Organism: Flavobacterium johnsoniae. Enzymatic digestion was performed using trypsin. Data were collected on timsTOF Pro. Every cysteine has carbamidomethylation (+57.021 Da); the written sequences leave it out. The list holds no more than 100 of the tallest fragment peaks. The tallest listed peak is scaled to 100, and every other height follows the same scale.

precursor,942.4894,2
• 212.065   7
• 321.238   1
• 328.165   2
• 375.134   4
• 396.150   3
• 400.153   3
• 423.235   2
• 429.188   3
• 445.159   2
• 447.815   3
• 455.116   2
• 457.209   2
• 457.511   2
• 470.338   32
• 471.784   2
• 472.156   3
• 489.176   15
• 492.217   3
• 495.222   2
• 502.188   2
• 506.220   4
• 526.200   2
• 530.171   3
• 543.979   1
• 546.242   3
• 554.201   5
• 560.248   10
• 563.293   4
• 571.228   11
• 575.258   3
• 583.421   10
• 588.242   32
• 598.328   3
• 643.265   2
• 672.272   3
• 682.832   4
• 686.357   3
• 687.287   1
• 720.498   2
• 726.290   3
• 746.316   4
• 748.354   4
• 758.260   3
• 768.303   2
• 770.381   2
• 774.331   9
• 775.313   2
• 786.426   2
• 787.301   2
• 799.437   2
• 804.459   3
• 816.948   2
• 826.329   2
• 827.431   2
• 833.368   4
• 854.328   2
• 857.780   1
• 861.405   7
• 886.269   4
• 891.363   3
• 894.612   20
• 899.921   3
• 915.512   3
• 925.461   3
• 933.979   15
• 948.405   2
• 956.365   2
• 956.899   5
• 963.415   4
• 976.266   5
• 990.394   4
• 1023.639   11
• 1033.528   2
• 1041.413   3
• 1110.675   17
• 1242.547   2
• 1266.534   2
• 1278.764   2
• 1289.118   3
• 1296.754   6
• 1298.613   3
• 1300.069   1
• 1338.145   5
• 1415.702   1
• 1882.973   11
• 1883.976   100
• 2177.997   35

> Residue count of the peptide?
The peptide is 16 residues long.

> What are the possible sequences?
MENNVWSEPTILPILK
Probability correct: 90%

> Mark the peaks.
375.13 -> b3+, 470.34 -> y4+, 472.16 -> b4-NH3+, 489.18 -> b4+, 560.25 -> a5+, 571.23 -> b5-NH3+, 583.42 -> y5+, 588.24 -> b5+, 774.33 -> b6+, 894.61 -> y8+, 933.98 -> parent-NH3++, 990.39 -> b8+, 1023.64 -> y9+, 1110.68 -> y10+, 1278.76 -> y11-H2O+, 1296.75 -> y11+

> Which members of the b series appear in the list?
b3, b4, b5, b6 and b8.

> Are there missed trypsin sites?
Zero missed sites.

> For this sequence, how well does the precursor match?
Expected m/z 942.5004; deviation -11.7 ppm.